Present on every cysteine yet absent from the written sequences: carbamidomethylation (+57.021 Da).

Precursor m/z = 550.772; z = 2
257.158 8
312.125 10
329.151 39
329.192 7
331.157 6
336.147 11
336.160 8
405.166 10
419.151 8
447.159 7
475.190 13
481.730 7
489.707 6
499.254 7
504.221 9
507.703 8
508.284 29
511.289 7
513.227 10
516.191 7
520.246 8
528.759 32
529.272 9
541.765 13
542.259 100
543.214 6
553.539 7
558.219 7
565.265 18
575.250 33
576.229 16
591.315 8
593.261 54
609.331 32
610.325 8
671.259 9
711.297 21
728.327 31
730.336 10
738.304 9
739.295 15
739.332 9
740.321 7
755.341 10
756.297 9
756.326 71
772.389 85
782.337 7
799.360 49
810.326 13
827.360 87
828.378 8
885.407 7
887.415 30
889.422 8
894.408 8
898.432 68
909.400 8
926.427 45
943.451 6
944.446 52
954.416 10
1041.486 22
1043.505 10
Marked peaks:
y2-NH3+ 257.16
b3-NH3+ 312.13
b3+ 329.15
b4-NH3+ 475.19
y4+ 508.28
precursor-H2O++ 541.77
precursor-NH3++ 542.26
a5+ 565.27
b5-H2O+ 575.25
b5-NH3+ 576.23
y5-H2O+ 591.32
b5+ 593.26
y5+ 609.33
a6+ 728.33
b6-H2O+ 738.30
b6-NH3+ 739.30
b6+ 756.33
y6+ 772.39
a7+ 799.36
b7-NH3+ 810.33
b7+ 827.36
y7+ 887.42
a8+ 898.43
b8-NH3+ 909.40
b8+ 926.43
y8+ 944.45
Rank 1: RGDYTYAVR 0.99
Modifications: none | Chemical formula: C48H73N15O15 | Matched intensity: 72% | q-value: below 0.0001 | Order taken from the database: none

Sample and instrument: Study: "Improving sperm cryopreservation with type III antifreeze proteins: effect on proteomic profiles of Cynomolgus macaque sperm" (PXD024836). Sample details: organism: Macaca fascicularis; material: sperm. Protease for the digest: trypsin. Tandem mass spectra were obtained on timsTOF Pro.